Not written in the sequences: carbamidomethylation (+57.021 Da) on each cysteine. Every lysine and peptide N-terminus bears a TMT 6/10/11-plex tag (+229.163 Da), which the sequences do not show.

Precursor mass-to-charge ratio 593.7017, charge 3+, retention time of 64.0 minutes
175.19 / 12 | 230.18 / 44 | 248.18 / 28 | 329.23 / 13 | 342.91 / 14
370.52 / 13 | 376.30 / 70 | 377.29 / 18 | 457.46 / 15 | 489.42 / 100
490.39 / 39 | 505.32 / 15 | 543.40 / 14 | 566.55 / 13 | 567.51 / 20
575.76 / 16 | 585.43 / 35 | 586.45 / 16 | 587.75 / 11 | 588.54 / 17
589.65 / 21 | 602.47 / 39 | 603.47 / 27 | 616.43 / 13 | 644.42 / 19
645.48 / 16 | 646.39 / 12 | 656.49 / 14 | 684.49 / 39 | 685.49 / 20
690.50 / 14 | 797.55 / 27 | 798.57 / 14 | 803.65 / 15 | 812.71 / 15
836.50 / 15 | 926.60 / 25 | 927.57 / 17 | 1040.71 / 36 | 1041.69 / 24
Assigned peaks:
376.30 y1 +K
489.42 y2 +L
602.47 y3 +I
370.52 y4²⁺ +H
329.23 b1 +V
457.46 b2 +Q
585.43 b3 +Q
684.49 b4 +V
342.91 b4²⁺
797.55 b5 +I
926.60 b6 +E
1040.71 b7 +N
656.49 a4
589.65 b8²⁺ or y8-NH3²⁺
587.75 parent-H2O³⁺
377.29 y1 isotope
490.39 y2 isotope
586.45 b3 isotope
685.49 b4 isotope
798.57 b5 isotope
927.57 b6 isotope
1041.69 b7 isotope
Ranking:
1. VQQVIENHILK [99%]
Modifications: only the fixed ones
Precursor error: +0.7 ppm
Explained intensity: 65%
Cleavages seen: 10 of 10
Order not fixed by the main ion series: none

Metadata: The sample was prepared from Homo sapiens. The digestion used trypsin. For these measurements the instrument was Orbitrap Fusion and fragmentation was done by HCD. Fragment tolerance: 0.5 m/z.